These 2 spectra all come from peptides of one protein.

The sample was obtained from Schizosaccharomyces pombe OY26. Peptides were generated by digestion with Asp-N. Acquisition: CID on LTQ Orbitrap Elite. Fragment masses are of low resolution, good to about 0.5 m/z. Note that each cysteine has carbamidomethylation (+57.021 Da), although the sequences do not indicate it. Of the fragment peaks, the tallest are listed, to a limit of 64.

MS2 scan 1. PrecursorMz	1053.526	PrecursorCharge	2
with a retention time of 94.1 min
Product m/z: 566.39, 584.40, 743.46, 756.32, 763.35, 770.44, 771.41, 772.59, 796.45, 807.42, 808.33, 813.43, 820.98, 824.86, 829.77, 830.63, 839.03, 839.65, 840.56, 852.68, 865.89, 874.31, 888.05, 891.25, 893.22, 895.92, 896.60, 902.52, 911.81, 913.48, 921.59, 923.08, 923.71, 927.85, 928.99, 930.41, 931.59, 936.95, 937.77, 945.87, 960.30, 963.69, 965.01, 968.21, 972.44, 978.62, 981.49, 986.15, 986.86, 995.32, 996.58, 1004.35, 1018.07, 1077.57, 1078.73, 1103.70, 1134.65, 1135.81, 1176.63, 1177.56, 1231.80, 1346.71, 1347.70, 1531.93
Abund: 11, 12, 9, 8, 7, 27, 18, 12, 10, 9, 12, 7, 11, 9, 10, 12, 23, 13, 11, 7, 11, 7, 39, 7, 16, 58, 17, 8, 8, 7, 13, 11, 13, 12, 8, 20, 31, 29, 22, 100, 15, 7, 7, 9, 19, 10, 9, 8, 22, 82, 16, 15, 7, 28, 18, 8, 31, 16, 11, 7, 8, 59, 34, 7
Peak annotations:
ion	m/z
y10+	972.44
y12+	1176.63
b5+	584.40
b6+	770.44
b7+	930.41
b8+	1077.57
b9+	1134.65
b10+	1231.80
b11+	1346.71
b15++	839.03
b16++	895.92
b17++	945.87
b18++	995.32
y8-NH3+	743.46
b5-H2O+	566.39
b7-NH3+	913.48
a7+	902.52
b8+ M+1	1078.73
b9+ M+1	1135.81
y12+ M+1	1177.56
b11+ M+1	1347.70
Proposed peptide: DARKIWCFGPDTTGANVVV
Estimated probability: 99%
Close rivals: n/a

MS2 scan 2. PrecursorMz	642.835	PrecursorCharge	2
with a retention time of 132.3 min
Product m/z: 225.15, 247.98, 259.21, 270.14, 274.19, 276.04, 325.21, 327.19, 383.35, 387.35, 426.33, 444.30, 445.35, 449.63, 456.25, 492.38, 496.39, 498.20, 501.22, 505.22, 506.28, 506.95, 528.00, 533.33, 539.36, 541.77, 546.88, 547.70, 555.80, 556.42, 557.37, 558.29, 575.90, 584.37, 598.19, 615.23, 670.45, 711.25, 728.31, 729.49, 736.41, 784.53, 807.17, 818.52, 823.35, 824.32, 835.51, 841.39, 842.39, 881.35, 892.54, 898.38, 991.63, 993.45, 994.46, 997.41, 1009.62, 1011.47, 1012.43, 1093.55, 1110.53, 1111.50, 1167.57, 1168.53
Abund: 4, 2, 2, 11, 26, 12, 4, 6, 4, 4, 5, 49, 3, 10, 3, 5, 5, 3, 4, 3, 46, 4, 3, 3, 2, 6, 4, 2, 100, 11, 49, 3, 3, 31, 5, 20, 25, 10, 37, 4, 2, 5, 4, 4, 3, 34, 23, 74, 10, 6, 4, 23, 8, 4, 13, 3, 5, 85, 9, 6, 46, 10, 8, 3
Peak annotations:
ion	m/z
y3+	274.19
y4+	387.35
y5+	444.30
y6+	557.37
y7+	670.45
y8+	784.53
y11+	1009.62
b2+	276.04
b5+	501.22
b6+	615.23
b7+	728.31
b9+	898.38
b10+	1011.47
b11+	1110.53
b12+	1167.57
y6-H2O+	539.36
y11-H2O+	991.63
b6-NH3+	598.19
b7-NH3+	711.25
b8-H2O+	823.35
b8-NH3+	824.32
b9-NH3+	881.35
b10-H2O+	993.45
b10-NH3+	994.46
b11-NH3+	1093.55
a2+	247.98
b8+ or y9+	841.39
y5+ M+1	445.35
y6+ M+1	558.29
b7+ M+1	729.49
b10+ M+1	1012.43
b11+ M+1	1111.50
b12+ M+1	1168.53
Proposed peptide: DCPAGNIIGLVGV
Estimated probability: 99%
Close rivals: n/a

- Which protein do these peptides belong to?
  Elongation factor 2 (eft201, O14460).

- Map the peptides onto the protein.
  DCPAGNIIGLVGV (447-459), DARKIWCFGPDTTGANVVV (629-647).

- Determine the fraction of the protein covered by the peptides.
  32 out of 842 residues (4%).